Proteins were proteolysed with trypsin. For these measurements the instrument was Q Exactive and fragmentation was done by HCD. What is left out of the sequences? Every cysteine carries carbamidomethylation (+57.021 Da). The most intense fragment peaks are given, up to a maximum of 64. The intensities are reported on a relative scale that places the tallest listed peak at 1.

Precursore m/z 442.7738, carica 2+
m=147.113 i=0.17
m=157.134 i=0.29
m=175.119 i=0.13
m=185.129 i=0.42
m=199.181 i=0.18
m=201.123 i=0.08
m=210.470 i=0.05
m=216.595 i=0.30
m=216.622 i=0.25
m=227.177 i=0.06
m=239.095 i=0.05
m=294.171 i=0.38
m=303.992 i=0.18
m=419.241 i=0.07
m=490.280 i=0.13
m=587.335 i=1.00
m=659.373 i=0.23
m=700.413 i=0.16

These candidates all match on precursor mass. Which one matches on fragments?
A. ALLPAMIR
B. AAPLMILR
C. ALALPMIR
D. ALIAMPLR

Choose A, ALLPAMIR. The b and y ion matches total 7 for A, 1 for B, 4 for C and 5 for D.

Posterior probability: 99%
Fragment ions:
| m/z | ion |
|---|---|
| 157.134 | a2 |
| 175.119 | y1 |
| 185.129 | b2 |
| 199.181 | int. LL-CO |
| 227.177 | int. LL |
| 294.171 | y5^2+ |
| 419.241 | y3 |
| 490.280 | y4 |
| 587.335 | y5 |
| 700.413 | y6 |